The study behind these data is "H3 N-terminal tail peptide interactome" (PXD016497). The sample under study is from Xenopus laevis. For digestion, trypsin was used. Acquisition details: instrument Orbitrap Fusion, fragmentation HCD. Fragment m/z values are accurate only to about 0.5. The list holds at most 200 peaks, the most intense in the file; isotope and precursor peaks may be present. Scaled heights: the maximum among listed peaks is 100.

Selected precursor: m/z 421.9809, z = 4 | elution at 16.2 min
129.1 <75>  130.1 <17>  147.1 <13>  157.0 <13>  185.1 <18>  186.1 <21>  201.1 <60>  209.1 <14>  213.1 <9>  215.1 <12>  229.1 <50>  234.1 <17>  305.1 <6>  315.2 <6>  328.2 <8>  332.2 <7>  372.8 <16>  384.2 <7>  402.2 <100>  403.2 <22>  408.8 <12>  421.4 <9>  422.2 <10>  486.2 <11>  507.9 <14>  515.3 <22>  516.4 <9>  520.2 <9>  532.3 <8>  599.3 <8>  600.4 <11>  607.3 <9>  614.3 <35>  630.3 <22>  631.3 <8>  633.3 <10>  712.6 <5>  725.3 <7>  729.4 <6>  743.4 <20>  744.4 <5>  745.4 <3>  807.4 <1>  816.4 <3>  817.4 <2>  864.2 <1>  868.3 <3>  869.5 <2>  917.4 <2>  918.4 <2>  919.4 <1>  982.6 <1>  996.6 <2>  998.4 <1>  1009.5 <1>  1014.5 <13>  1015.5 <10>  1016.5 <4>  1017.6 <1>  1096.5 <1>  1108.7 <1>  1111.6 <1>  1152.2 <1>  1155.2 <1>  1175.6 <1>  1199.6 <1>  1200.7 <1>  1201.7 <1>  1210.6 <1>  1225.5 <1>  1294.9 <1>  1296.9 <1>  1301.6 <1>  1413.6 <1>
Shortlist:
1. SGVEIGKPTHFTVNAK [0.99]
Chemical formula: C75H121N21O23 | Intensity explained: 36% | Backbone bonds with an ion: 7 of 15 | Measured neutral mass: 1683.894 Da
Assignments:
* 129.1 = y1-H2O
* 147.1 = y1
* 201.1 = y2-NH3
* 315.2 = y3-NH3
* 332.2 = y3
* 408.8 = y7 2+
* 486.2 = b5
* 507.9 = y9 2+
* 515.3 = y5-NH3 or a6
* 532.3 = y5
* 600.4 = y11 2+
* 712.6 = y13-H2O 2+
* 725.3 = b14-H2O 2+
* 816.4 = y7
* 817.4 = y7 isotope
* 917.4 = y8
* 996.6 = y9-H2O
* 1014.5 = y9
* 1015.5 = y9 isotope
* 1199.6 = y11
* 1200.7 = y11 isotope